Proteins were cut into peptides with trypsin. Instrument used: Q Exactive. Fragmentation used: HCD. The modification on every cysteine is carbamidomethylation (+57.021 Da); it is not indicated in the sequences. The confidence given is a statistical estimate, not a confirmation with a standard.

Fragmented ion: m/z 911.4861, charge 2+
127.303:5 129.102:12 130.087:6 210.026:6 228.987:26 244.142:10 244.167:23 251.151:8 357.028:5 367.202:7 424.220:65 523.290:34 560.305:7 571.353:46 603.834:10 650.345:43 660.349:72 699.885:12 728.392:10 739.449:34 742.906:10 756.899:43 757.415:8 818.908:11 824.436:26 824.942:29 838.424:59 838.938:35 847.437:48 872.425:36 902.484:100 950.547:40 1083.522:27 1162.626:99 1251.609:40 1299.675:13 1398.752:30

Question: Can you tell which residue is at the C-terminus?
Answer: K, that is, lysine.

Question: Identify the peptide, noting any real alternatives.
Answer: SRITLPAPNPDHVGGYK
Match probability: 99%
Not ruled out: none found

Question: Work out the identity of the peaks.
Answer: 367.202 (y3); 424.220 (y4); 523.290 (y5); 660.349 (y6); 872.425 (y8); 1083.522 (y10); 1251.609 (y12); 244.142 (b2); 571.353 (b5); 739.449 (b7); 950.547 (b9); 1162.626 (b11); 1299.675 (b12); 650.345 (b12++); 1398.752 (b13); 699.885 (b13++); 728.392 (b14++); 756.899 (b15++); 838.424 (b16++); 129.102 (y1-H2O); 130.087 (y1-NH3); 902.484 (parent-H2O++)